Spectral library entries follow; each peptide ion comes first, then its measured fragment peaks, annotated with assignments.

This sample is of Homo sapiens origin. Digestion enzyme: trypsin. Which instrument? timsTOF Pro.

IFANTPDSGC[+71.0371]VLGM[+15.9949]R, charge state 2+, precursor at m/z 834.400
BEGIN PEAKS
- 1121.505 100 (y10)
- 547.288 46 (b5)
- 825.887 37 (parent-NH3++)
- 529.278 35 (b5-H2O)
- 825.395 30 (parent-H2O++)
- 530.273 28
- 1057.508 25 (y10-CH4SO)
- 704.320 22 (y13++)
- 492.260 22 (y4)
- 561.759 21 (y10++ 13C)
- 379.180 18 (y3)
- 561.260 17 (y10++)
- 233.166 17 (a2)
- 1222.552 16 (y11)
- 822.395 16 (y7)
- 611.781 16 (y11++)
- 695.315 16 (y13-H2O++)
- 446.242 15 (b4)
- 909.427 14 (y8)
- 332.199 14 (b3)
- 502.269 13
- 434.204 13 (internal-FANT)
- 1336.590 12 (y12)
- 261.161 11 (b2)
- 591.327 11 (y5)
- 977.505 10
- 519.291 10 (a5)
- 659.802 9 (y12-H2O++)
- 660.797 9
- 1024.452 9 (y9)
- 416.195 8
- 777.857 8 (y14++)
- 287.136 7 (internal-ANT)
- 669.300 7 (y12++ 13C)
- 333.158 7 (internal-FAN)
- 1408.627 7 (y13 13C)
- 768.849 6 (y14-H2O++)
- 531.263 6
- 1407.634 5 (y13)
- 765.373 5 (y6)
- 793.389 5
- 447.239 5
- 602.781 5 (y11-H2O++)
- 484.258 5
- 668.802 5 (y12++)
- 322.158 5 (y2)
- 503.266 4
- 845.435 4 (y8-CH4SO)
- 418.246 4 (a4)
- 1272.584 4 (b12-NH3)
- 475.270 4
- 603.275 4 (y11-NH3++)
- 315.181 4
- 758.402 4 (y7-CH4SO)
- 269.126 4 (internal-ANT-H2O)
- 401.221 3
- 476.247 3
- 382.208 3
- 802.391 3
- 329.184 3
- 650.314 3
- 486.239 3
- 1103.495 3 (y10-H2O)
- 687.306 3
END PEAKS
Confidence in the match: 0.99

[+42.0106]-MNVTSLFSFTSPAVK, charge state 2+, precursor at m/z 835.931
BEGIN PEAKS
- 387.171 100 (b3)
- 983.523 97 (y9)
- 670.327 71 (b6-H2O)
- 414.274 66 (y4)
- 539.231 56
- 1183.620 56
- 488.217 46 (b4)
- 340.188 46
- 602.353 46 (y6)
- 1285.678 41
- 557.238 34 (b5-H2O)
- 359.176 33 (a3)
- 288.102 31 (b2)
- 269.151 28
- 501.303 27 (y5)
- 1284.663 25
- 749.420 24 (y7)
- 548.791 21
- 811.459 20
- 825.928 20
- 644.377 20
- 810.443 19
- 471.212 19
- 1096.600 19 (y10)
- 981.550 18
- 373.171 17
- 751.427 17
- 235.109 17 (internal-FS)
- 376.147 17
- 487.255 17
- 885.439 15
- 472.210 15
- 491.296 13
- 388.168 13
- 1248.652 13
- 489.273 13
- 741.401 13
- 1051.582 12
- 665.846 12
- 487.221 12
- 667.341 11
- 1001.609 11
- 522.204 11
- 427.253 11
- 459.263 11
- 605.786 11
- 470.205 11 (b4-H2O)
- 879.501 11
- 793.442 11
- 1182.618 11
- 340.517 10
- 457.295 10
- 691.350 10
- 980.558 10
- 671.874 10
- 739.405 10
- 574.283 10
- 747.336 10
- 389.228 10
- 853.553 10
- 480.215 10
- 549.313 10
- 490.781 10
- 655.189 10
END PEAKS
Confidence in the match: 0.99

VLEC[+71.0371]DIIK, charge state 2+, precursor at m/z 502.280
BEGIN PEAKS
- 791.396 100 (y6)
- 904.480 62 (y7)
- 662.353 45 (y5)
- 532.207 34 (internal-LEC[+71.0371]D)
- 419.125 28 (internal-EC[+71.0371]D)
- 645.293 18
- 401.115 17 (internal-EC[+71.0371]D-H2O)
- 290.082 14 (internal-C[+71.0371]D)
- 617.297 12
- 758.381 12
- 403.166 11 (internal-C[+71.0371]DI)
- 486.202 9
- 375.172 9
- 260.199 8 (y2)
- 373.277 7 (y3)
- 657.333 7
- 493.304 7
- 773.380 7 (y6-H2O)
- 427.183 6
- 296.088 6
- 229.120 6 (internal-DI)
- 504.212 5
- 658.448 5
- 529.274 5
- 705.369 5
- 631.276 4 (b5)
- 488.310 4 (y4)
- 286.089 4
- 531.271 4
- 889.426 4
- 400.235 4
- 718.399 4
- 470.218 3
- 345.172 3
- 599.279 3
- 533.204 3
- 516.204 3
- 244.171 3
- 212.103 3
- 647.284 3
- 906.444 3
- 380.197 3
- 403.107 3
- 609.273 3
- 326.137 3
- 664.338 3
- 373.287 3
- 458.203 3
- 516.254 3 (b4)
- 514.194 3
- 744.394 3
- 410.143 3
- 617.370 3
- 395.720 3
- 493.875 3
- 421.728 3
- 434.234 3
- 602.317 3
- 465.248 3
- 486.254 3
- 758.348 3
- 792.456 3
- 246.118 3
- 402.125 3
END PEAKS
Confidence in the match: 0.99